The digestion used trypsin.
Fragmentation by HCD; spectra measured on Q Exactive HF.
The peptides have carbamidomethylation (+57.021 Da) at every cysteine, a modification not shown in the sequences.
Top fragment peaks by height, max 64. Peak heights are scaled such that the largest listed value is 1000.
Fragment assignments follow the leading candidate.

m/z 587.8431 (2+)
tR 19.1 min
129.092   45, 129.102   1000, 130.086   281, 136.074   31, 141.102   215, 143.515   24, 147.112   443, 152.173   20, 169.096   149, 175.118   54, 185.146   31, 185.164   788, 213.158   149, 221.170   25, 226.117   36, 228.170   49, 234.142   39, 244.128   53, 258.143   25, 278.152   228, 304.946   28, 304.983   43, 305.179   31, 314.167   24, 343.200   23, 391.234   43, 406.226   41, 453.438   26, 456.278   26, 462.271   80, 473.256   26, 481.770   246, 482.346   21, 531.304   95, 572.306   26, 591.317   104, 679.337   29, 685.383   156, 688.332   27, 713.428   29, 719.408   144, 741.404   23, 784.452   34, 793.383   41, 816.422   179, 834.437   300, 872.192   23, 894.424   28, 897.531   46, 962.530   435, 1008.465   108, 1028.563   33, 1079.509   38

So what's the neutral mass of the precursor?
M = (m/z − 1.00728) × 2 = 1173.672 Da.

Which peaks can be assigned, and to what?
129.10 = y1-H2O, 185.16 = a2, 147.11 = y1, 962.53 = y8, 834.44 = y7, 130.09 = y1-NH3, 481.77 = y8^2, 278.15 = y2, 816.42 = y7-H2O, 213.16 = b2, 719.41 = y6, 591.32 = y5, 531.30 = y9^2, 462.27 = y4, 244.13 = int KD, 228.17 = int VK, 897.53 = b8, 391.23 = y3, 784.45 = b7, 1028.56 = b9, 473.26 = y8-NH3^2, 456.28 = b4, 258.14 = int KE, 314.17 = int EAL

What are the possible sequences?
LVKDKEALMK
ID confidence: 0.99

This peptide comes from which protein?
Myb-binding protein 1A (Mybbp1a, Q7TPV4), residues 147 to 156.